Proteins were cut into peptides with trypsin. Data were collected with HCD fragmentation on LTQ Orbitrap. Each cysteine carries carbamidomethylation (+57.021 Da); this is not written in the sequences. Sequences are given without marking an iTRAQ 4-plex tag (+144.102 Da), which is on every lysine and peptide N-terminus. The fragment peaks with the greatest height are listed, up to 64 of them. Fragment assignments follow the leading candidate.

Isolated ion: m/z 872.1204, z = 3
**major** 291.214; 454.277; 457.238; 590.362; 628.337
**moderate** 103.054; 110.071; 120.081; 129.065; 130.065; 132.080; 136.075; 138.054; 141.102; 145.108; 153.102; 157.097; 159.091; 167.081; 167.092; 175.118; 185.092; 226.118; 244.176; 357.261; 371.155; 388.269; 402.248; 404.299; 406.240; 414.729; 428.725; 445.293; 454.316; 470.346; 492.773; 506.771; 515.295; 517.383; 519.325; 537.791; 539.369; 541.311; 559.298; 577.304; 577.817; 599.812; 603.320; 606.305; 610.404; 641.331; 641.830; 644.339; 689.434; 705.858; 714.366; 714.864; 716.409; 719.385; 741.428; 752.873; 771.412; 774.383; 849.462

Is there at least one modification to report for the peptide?
No, none.

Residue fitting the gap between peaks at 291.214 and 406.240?
The distance between the peaks is 115.026, which fits the residue mass of aspartate (D), 115.027.

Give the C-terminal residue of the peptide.
It is lysine (K).

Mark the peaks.
291.214 -> y1 +K, 406.240 -> y2 +D, 519.325 -> y3 +I, 590.362 -> y4 +A, 689.434 -> y5 +V, 849.462 -> y6 +C, 537.791 -> y8++ +PQ, 606.305 -> b4, 719.385 -> b5 +I, 428.725 -> b6++ +H, 457.238 -> b7++ +G, 506.771 -> b8++ +V, 599.812 -> b9++ +W, 714.366 -> b11++ +TQ, 641.331 -> b10-H2O++, 705.858 -> b11-NH3++, 157.097 -> internal GV, 226.118 -> internal PQ, 110.071 -> imm. H, 159.091 -> imm. W, 145.108 -> intact tag, 641.830 -> b10-H2O++ M+1, 714.864 -> b11++ M+1

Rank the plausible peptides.
1. SITCIHGVWTQLPQCVAIDK (confidence 90%)